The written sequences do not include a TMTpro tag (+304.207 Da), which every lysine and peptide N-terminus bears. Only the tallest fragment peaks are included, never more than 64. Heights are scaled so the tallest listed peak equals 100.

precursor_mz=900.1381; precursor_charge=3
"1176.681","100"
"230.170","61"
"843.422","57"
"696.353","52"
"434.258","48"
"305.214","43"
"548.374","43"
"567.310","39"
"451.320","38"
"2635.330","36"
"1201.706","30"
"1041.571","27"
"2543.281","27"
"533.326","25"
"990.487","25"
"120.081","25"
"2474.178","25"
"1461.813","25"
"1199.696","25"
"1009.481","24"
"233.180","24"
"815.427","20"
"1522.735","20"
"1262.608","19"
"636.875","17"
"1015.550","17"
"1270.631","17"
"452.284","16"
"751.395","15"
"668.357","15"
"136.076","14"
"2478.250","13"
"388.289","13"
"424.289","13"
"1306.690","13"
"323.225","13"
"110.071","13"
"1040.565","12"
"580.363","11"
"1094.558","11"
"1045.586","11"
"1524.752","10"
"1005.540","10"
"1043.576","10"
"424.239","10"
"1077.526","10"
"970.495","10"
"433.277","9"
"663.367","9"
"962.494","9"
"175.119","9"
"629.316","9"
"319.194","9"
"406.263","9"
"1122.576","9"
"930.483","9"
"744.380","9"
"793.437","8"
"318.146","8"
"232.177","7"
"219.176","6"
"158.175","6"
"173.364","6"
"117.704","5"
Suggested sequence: EVW(diox)EELDGLDPNRFNPK (strong, 90%)
PTMs: dioxidation on W3 | Molecular formula: C108[13C]14H186N26[15N]4O38 | Theoretical neutral mass: 2697.3895 Da | Cleavages seen: 9 of 16 | Source protein: Nucleobindin-1 (Nucb1, Q02819) | Position in protein: 229-245 | Species: Mus musculus | Order taken from the database: G8-D10, P11-N15
Matched peaks:
m/z 120.081: imm. F
m/z 305.214: cleaved tag
m/z 406.263: a1
m/z 434.258: b1
m/z 451.320: y1
m/z 533.326: b2
m/z 548.374: y2
m/z 629.316: int PNRFN
m/z 751.395: b3
m/z 1009.481: b5
m/z 1122.576: b6
m/z 1176.681: y7
m/z 1461.813: y10
m/z 1522.735: b10

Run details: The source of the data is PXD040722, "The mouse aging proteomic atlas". Source species: Mus musculus. Conditions of this sample: strain: C57BL/6J; genotype: wild type; mixed in run: ages 6, 15, 24 and 30 months. Proteins were subjected to digestion with trypsin. The mass spectrometer was Orbitrap Fusion Lumos.